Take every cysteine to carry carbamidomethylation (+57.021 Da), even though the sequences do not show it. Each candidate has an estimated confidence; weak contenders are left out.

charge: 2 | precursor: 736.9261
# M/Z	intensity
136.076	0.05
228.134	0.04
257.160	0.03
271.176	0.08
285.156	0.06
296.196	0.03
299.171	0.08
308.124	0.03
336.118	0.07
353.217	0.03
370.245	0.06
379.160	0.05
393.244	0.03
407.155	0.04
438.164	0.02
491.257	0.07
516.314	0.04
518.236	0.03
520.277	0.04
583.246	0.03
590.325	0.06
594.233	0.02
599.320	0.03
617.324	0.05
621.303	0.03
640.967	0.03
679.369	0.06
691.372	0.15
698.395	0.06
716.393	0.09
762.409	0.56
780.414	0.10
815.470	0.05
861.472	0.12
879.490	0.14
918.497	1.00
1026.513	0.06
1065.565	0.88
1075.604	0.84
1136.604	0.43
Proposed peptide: LGGAVPVVTYGVVNK - 99%
Modified residues: none; Formula: C68H113N17O19; Calculated monoisotopic mass: 1471.8399 Da; Precursor error: -1.5 ppm; Share of listed intensity explained: 40%; Backbone bonds with an ion: 7 of 14; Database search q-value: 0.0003; Source protein: Mur ligase central domain-containing protein (CHLRE_12g519900v5, A0A2K3D404); Residues: 481-495; Protein's organism: Chlamydomonas reinhardtii
Fragment assignments: {"1075.604": "y10", "762.409": "y7-H2O", "879.490": "y8", "861.472": "y8-H2O", "780.414": "y7", "271.176": "a4", "299.171": "b4", "285.156": "GGAV internal", "679.369": "y6", "136.076": "imm. Y", "617.324": "PVVTYG internal", "516.314": "y5", "228.134": "b3", "296.196": "VPV internal"}

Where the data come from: This one is from Chlamydomonas reinhardtii. The sample: material: cells, membrane-enriched pellet; treatment: UV-B; time: 16 h; medium: High Salt Medium. For digestion, trypsin was used. Recorded on Q Exactive HF.